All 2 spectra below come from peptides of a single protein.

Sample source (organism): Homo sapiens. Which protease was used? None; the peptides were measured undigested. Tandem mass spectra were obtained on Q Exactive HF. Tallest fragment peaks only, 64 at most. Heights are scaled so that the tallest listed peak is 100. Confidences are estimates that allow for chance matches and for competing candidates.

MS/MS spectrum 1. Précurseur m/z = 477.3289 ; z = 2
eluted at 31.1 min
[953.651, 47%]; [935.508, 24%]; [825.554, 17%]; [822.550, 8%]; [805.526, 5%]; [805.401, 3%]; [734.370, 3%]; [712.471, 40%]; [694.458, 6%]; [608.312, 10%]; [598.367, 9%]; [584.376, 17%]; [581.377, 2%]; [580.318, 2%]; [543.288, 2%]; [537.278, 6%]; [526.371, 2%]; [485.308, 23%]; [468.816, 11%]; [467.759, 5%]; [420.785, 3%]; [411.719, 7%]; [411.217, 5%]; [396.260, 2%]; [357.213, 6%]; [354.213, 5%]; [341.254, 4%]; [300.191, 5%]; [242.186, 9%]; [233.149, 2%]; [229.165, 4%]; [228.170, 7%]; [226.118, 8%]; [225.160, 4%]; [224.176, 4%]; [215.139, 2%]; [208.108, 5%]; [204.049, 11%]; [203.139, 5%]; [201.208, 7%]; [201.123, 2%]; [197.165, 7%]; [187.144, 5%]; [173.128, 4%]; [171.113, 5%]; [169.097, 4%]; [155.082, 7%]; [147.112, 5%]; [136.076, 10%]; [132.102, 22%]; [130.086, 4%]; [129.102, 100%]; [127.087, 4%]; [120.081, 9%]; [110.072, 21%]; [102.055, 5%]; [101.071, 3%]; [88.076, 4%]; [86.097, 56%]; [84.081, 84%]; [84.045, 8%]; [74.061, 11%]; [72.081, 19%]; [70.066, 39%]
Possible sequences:
  KLKVKGPAL (0.99)
Assignments:
Imm-P 70.07
Imm-V 72.08
Imm-K-NH3 84.08
Imm-L/I 86.10
y1 132.10
y2 203.14
b2-H2O 224.18
b2-NH3 225.16
internal-GPA 226.12
b2 242.19
y3 300.19
internal-LKV 341.25
internal-KGPA 354.21
y4 357.21
precursor-NH3^2 468.82
y5 485.31
y6 584.38
y7 712.47
b8-NH3 805.53
b8 822.55
y8 825.55
precursor 953.65

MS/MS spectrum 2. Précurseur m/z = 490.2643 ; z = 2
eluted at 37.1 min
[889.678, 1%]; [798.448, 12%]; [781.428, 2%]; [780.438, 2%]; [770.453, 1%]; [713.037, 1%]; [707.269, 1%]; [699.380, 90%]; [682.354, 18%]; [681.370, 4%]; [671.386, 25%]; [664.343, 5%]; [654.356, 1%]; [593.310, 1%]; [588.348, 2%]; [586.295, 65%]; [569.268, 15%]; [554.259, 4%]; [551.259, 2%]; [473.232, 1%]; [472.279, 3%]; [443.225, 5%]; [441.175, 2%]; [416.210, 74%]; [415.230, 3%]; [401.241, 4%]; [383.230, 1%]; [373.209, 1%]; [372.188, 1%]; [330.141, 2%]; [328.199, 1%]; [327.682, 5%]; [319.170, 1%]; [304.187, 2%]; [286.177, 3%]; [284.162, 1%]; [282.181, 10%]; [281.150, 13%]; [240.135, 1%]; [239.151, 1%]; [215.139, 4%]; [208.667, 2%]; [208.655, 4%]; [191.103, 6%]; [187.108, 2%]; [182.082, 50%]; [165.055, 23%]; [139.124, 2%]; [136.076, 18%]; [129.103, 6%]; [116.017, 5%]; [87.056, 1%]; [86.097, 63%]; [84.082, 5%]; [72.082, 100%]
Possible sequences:
  KQASGNIVY (0.99)
Assignments:
Imm-V 72.08
Imm-K-NH3 84.08
Imm-L/I 86.10
Imm-N 87.06
Imm-Y 136.08
y1 182.08
b2-H2O 239.15
b2-NH3 240.14
y2 281.15
b3 328.20
internal-ASGN 330.14
internal-SGNI 372.19
b4 415.23
b6-NH3 569.27
b6 586.30
a7 671.39
b7-H2O 681.37
b7-NH3 682.35
b7 699.38
a8 770.45
b8-H2O 780.44
b8-NH3 781.43
b8 798.45

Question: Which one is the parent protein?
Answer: Gamma-interferon-inducible protein 16 (IFI16, Q16666).

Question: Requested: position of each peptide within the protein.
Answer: KLKVKGPAL (86-94), KQASGNIVY (309-317).

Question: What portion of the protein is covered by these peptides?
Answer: Together they cover 18 out of 785 residues (2%).